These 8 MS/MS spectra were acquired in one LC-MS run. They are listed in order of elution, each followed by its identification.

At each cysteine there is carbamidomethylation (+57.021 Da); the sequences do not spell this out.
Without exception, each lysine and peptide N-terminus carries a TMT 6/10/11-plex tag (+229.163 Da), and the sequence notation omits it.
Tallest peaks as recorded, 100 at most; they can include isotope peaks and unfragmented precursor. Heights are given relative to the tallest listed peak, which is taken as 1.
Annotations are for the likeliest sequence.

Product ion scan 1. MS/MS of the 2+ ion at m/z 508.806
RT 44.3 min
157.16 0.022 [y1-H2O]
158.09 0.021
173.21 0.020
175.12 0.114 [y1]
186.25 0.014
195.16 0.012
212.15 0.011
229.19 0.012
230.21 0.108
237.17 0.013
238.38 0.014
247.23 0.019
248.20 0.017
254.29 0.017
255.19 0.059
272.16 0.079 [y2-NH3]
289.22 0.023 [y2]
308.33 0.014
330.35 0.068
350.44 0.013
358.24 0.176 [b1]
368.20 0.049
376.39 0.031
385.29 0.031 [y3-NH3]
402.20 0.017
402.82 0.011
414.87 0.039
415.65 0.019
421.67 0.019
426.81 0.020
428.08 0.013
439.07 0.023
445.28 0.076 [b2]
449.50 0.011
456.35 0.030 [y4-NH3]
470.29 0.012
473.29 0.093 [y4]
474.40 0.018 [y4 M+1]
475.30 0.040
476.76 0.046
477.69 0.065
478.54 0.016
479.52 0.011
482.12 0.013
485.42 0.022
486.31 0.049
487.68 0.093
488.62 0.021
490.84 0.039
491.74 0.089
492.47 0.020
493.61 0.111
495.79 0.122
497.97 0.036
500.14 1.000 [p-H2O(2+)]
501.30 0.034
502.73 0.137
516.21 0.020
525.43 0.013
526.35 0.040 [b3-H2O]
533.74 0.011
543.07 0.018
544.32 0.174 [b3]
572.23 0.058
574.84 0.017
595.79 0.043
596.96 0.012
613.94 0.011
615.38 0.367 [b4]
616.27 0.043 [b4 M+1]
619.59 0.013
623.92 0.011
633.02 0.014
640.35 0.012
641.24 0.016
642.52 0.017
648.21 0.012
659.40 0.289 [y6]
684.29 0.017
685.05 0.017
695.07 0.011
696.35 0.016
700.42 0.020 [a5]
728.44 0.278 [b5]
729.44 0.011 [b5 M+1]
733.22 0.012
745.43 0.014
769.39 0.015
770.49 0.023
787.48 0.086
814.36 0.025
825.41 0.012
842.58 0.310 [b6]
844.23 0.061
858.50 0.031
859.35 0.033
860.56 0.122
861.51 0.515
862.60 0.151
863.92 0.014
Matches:
1. QSVALNR | 0.99
PTMs: only the fixed ones | Chemical formula: C40[13C]4H78N13[15N]O13 | Calculated mass: 1015.5977 Da | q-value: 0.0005 | From protein: HECT E3 ubiquitin ligase (PAPYR_1323, A0ABQ8UTH5)

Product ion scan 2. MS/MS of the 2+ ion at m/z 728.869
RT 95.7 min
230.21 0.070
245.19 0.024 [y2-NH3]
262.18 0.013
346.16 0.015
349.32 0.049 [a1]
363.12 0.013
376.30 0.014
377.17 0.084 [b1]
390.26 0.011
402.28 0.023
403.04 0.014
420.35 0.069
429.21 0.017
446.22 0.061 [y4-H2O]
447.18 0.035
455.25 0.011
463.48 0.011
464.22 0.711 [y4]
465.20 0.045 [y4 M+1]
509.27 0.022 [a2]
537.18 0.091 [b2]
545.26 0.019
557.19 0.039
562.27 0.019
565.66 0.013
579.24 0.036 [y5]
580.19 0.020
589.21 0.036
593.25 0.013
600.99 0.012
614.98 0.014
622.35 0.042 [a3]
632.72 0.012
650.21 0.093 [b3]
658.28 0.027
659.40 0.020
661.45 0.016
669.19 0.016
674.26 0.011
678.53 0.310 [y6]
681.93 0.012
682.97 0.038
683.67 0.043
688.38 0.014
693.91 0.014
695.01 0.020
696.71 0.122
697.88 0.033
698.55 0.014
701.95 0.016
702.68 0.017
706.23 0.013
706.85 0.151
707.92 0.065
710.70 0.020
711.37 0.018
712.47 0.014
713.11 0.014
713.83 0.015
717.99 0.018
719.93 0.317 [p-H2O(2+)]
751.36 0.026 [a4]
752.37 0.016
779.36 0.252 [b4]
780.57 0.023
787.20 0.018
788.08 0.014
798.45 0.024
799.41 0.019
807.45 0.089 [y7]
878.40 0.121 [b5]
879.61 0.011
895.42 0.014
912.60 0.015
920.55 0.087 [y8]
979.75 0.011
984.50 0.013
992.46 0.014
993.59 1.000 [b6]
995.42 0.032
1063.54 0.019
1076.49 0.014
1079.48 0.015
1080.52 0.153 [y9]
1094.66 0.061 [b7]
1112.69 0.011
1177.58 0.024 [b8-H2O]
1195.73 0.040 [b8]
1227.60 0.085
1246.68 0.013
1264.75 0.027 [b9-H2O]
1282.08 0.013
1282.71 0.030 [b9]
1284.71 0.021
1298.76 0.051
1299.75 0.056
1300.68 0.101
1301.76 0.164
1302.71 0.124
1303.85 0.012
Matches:
1. FCIEVDTTSR | 0.99
PTMs: only the fixed ones | Chemical formula: C59[13C]4H102N15[15N]O21S | Calculated mass: 1455.7231 Da | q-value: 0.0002 | From protein: ATP-binding cassette sub-family E member 1 (PAPYR_11696, A0ABQ8U5P2)

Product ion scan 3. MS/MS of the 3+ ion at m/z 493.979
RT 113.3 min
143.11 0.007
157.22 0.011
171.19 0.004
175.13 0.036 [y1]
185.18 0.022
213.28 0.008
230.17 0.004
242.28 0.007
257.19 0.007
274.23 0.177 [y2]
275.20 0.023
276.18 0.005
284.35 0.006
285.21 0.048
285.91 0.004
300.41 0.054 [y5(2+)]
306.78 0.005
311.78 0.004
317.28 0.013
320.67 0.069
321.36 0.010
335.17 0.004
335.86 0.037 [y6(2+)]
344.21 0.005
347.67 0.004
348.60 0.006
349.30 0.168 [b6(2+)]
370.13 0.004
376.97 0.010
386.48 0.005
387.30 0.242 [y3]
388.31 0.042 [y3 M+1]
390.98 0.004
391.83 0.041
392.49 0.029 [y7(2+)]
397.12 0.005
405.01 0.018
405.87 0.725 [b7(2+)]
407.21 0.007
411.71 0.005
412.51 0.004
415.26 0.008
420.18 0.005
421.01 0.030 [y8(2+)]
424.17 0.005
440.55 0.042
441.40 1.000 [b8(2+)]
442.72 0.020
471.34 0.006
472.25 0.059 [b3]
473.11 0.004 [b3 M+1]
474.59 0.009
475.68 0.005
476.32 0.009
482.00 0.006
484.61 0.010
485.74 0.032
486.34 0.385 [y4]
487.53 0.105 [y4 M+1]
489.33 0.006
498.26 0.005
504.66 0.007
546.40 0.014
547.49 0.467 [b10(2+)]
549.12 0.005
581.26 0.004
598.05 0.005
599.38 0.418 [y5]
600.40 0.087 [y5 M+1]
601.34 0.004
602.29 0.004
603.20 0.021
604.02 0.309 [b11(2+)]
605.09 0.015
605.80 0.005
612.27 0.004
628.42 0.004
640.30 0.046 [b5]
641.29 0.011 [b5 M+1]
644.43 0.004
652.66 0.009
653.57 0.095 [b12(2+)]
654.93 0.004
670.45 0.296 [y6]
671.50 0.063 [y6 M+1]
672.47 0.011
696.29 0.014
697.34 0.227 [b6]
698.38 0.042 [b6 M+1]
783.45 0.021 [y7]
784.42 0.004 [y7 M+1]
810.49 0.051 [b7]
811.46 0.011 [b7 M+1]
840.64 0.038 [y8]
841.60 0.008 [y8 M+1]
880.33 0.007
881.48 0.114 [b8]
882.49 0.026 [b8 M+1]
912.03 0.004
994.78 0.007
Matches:
1. NAGPAGLAIVIVR | 0.99
PTMs: only the fixed ones | Chemical formula: C64[13C]4H119N18[15N]O17 | Calculated mass: 1478.9136 Da | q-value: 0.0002 | From protein: Phosphoserine aminotransferase (PAPYR_1542, A0ABQ8URU9)

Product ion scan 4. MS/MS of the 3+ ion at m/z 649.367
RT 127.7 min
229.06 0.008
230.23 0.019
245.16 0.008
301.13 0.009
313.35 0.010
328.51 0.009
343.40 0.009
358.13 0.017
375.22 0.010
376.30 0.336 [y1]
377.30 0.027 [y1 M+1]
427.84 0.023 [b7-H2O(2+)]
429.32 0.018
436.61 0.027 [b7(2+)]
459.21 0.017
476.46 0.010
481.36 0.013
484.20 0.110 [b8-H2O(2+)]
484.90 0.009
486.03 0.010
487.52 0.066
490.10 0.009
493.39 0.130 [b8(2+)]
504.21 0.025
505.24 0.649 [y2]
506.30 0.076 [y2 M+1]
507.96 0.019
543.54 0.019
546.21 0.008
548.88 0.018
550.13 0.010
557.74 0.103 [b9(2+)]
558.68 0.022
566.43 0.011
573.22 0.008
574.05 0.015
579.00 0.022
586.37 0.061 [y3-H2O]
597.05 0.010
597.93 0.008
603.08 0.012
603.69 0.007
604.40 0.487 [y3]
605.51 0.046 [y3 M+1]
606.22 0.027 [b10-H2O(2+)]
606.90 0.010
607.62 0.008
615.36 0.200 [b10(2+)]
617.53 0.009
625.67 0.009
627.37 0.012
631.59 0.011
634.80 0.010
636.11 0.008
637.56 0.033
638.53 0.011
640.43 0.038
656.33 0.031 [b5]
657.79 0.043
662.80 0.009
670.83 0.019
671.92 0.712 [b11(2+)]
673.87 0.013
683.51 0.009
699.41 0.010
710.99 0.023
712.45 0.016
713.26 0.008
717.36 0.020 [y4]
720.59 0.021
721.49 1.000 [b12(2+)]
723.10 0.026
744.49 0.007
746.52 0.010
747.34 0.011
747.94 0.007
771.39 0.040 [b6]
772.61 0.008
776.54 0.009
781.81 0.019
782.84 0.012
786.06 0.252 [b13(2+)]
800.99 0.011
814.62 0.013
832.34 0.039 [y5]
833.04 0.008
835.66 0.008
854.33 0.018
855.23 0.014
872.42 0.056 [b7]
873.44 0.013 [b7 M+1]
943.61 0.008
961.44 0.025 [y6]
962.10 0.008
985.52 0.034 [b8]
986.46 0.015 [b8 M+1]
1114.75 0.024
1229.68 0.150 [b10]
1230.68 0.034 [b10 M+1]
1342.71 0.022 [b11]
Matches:
1. AQGGLDTLEDIVEK | 0.99
PTMs: only the fixed ones | Chemical formula: C79[13C]8H146N18[15N]2O29 | Calculated mass: 1945.0774 Da | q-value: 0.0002 | From protein: Guanine deaminase (PAPYR_11697, A0ABQ8U5Z1)

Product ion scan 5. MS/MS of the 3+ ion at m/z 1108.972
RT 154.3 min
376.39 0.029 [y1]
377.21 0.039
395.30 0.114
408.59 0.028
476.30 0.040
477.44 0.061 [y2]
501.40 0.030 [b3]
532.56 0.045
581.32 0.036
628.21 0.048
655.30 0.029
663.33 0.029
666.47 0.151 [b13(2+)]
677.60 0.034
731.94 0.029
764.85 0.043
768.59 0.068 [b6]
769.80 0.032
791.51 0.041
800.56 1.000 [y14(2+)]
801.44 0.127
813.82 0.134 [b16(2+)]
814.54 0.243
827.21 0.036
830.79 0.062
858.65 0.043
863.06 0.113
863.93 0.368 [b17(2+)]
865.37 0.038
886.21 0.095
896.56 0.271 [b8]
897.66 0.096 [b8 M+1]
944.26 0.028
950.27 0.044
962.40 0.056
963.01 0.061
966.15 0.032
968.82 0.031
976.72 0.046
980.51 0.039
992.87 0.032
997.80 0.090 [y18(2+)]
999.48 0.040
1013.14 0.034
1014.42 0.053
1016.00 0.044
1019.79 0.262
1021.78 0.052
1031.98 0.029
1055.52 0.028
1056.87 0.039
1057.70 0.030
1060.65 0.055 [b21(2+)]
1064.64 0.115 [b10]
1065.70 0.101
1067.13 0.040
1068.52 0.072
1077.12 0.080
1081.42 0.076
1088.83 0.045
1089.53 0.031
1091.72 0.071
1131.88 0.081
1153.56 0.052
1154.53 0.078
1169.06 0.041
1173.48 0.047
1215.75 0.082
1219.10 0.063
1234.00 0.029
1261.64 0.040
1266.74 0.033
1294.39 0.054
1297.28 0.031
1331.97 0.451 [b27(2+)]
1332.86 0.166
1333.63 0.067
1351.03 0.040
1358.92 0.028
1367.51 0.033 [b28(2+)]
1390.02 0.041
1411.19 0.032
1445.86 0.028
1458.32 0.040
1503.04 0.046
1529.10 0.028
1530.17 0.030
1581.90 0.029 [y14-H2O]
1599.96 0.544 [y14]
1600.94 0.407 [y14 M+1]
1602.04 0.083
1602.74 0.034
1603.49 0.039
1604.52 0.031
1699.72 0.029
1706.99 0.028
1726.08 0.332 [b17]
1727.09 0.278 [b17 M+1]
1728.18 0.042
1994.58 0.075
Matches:
1. SIAPAVGAPAPAVPVVVPPLSVSGPAMADTK | 0.90
PTMs: only the fixed ones | Chemical formula: C146[13C]8H256N34[15N]2O42S | Calculated mass: 3323.8933 Da | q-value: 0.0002 | From protein: Uncharacterized protein (PAPYR_11288, A0ABQ8U444)

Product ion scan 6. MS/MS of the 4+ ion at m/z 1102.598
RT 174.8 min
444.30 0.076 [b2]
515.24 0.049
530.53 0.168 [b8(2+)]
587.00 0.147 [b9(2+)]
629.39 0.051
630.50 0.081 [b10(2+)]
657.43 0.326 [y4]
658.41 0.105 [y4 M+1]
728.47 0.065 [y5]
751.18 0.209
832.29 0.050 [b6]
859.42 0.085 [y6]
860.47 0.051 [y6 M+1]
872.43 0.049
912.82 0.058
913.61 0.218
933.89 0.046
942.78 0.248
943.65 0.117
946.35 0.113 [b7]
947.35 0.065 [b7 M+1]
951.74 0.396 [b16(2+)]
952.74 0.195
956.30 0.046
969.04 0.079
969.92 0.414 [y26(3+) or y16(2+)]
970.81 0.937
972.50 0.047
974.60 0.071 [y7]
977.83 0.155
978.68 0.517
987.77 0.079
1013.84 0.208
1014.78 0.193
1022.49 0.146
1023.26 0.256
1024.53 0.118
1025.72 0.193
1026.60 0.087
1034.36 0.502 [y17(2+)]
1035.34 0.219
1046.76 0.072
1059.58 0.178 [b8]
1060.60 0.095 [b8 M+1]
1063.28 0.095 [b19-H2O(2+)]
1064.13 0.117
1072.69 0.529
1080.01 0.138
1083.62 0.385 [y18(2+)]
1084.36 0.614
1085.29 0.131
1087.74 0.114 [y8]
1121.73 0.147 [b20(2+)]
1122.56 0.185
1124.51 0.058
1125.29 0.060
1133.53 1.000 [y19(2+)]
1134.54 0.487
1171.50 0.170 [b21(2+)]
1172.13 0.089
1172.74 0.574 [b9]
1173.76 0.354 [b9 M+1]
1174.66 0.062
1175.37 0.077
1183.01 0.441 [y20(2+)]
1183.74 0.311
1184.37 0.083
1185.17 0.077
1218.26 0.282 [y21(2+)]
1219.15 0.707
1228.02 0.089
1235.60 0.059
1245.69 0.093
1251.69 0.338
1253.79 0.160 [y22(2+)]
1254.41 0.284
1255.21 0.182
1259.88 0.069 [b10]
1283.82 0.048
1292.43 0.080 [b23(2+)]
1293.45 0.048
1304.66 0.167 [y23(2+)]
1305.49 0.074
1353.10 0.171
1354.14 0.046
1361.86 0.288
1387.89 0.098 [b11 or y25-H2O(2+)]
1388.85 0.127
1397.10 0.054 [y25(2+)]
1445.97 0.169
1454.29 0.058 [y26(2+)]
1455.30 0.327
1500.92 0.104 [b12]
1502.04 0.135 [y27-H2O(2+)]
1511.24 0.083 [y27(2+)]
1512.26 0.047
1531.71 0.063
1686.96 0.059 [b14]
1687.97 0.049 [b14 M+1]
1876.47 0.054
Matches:
1. DVTGTENLISQLDANTAAVVVQNPTVFGHVIDMAPLAK | 0.99
PTMs: only the fixed ones | Chemical formula: C189[13C]8H322N48[15N]2O61S | Calculated mass: 4406.3561 Da | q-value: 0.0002 | From protein: glycine dehydrogenase (aminomethyl-transferring) (B0F465)

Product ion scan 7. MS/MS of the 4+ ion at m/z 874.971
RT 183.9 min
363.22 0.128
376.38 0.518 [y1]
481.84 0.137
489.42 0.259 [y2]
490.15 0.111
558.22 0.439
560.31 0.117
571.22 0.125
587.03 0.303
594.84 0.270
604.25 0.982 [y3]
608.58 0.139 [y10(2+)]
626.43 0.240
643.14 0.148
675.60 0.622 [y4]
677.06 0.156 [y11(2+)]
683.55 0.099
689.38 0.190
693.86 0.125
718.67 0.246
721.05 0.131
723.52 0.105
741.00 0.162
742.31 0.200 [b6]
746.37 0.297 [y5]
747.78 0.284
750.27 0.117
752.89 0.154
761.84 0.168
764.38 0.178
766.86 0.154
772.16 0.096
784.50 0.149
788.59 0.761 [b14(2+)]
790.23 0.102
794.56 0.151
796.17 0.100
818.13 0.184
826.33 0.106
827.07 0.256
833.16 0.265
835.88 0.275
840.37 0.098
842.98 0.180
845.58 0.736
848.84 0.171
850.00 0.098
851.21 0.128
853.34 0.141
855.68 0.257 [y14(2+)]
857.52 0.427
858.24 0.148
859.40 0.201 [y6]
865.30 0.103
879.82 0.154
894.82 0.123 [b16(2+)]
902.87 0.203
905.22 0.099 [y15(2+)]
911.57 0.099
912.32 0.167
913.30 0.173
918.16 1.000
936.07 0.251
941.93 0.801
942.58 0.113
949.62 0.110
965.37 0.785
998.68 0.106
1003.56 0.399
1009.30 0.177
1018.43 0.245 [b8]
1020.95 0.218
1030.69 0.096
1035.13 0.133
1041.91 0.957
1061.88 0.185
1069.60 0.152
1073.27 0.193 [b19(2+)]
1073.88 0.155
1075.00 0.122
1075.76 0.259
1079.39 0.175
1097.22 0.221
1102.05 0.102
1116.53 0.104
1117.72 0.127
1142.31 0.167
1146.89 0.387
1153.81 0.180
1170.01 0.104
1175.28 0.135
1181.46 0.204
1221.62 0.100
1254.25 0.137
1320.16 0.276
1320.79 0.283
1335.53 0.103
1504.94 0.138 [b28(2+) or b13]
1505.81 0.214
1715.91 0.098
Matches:
1. GVVADAFETSVAQALVDLEHGPSDLAADLK | 0.99
PTMs: only the fixed ones | Chemical formula: C149[13C]8H252N36[15N]2O51 | Calculated mass: 3495.8503 Da | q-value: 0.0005 | From protein: 40S ribosomal protein S7 (PAPYR_4824, A0ABQ8UJ93)

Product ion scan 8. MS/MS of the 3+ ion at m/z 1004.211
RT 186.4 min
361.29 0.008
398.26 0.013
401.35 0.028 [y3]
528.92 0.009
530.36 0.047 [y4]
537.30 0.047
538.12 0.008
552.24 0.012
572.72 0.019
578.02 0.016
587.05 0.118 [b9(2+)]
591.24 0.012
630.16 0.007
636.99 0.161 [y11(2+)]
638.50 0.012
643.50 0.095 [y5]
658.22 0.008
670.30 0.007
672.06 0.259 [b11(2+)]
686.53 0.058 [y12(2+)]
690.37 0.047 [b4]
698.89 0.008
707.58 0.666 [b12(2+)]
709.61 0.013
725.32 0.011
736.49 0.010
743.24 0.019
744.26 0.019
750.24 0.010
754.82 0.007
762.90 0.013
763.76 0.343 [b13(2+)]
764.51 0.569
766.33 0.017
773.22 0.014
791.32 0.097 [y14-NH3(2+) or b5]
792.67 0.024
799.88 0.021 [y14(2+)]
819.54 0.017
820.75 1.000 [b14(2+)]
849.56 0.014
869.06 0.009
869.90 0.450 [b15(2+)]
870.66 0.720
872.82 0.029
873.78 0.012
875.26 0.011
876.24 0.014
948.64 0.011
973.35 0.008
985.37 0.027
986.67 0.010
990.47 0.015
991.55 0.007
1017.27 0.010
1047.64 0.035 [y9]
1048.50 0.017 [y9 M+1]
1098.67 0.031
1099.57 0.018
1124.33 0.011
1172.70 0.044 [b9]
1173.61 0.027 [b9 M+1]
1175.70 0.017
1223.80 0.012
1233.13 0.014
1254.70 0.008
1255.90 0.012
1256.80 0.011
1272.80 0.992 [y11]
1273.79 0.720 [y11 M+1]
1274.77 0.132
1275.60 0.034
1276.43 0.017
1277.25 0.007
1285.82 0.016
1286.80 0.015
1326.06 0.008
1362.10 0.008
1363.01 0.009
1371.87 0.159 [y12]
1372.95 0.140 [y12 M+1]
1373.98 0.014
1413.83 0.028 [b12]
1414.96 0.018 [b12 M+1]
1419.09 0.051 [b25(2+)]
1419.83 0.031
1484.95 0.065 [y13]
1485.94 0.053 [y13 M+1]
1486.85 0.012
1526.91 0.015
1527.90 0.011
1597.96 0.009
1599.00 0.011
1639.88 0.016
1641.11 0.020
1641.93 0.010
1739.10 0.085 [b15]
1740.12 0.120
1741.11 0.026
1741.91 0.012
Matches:
1. MDDVTPQGVLGAILVPQGDMTLELIR | 0.99
PTMs: only the fixed ones | Chemical formula: C129[13C]4H225N32[15N]O41S2 | Calculated mass: 3009.6082 Da | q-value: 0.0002 | From protein: Ribonuclease TUDOR 1 (PAPYR_394, A0ABQ8UVL2)

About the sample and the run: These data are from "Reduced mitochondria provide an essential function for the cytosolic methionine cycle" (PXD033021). Derived from Paratrimastix pyriformis. Proteins were subjected to digestion with trypsin. The instrument in this experiment was Orbitrap Fusion; ions were fragmented by CID. Fragment masses are of low resolution, good to about 0.5 m/z.